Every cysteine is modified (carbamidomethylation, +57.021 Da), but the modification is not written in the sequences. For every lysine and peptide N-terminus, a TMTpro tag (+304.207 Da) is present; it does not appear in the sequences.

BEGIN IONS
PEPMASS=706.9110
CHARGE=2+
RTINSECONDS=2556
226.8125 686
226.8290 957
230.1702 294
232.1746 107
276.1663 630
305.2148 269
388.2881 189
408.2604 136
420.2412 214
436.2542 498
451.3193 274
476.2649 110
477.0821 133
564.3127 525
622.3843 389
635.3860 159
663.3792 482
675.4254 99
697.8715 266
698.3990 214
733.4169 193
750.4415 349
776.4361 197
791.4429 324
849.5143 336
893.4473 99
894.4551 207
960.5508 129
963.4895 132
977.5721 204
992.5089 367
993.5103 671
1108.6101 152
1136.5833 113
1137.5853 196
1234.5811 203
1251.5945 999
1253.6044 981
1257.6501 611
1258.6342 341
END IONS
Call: MQVQGNK (confidence 0.99)
Chemical formula: C48[13C]14H107N13[15N]4O17S; Calculated monoisotopic mass: 1411.8103 Da; Share of listed intensity explained: 33%; Bond coverage: 5 of 6; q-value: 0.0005; Organism: Bdellovibrio bacteriovorus; Precursor neutral mass: 1411.807 Da; Order taken from the database: G5-N6
Assigned peaks: y1+ at 451.3193, y3+ at 622.3843, y4+ at 750.4415, y5+ at 849.5143, y6+ at 977.5721, b1+ at 436.2542, b2+ at 564.3127, b3+ at 663.3792, b4+ at 791.4429, y4-NH3+ at 733.4169, y6-NH3+ at 960.5508, a1+ at 408.2604, a3+ at 635.3860, p-NH3++ at 698.3990, whole tag at 305.2148

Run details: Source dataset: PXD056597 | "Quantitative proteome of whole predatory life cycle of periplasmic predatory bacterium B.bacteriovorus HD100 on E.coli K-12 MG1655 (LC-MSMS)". The analysed material came from Bdellovibrio bacteriovorus HD100. Recorded for this sample: strain: HD100 and K-12 MG1655; material: cell pellet; genotype: wild type; medium: Ca/HEPES buffer. The protein sample was treated with trypsin for digestion. The data come from Orbitrap Fusion Lumos.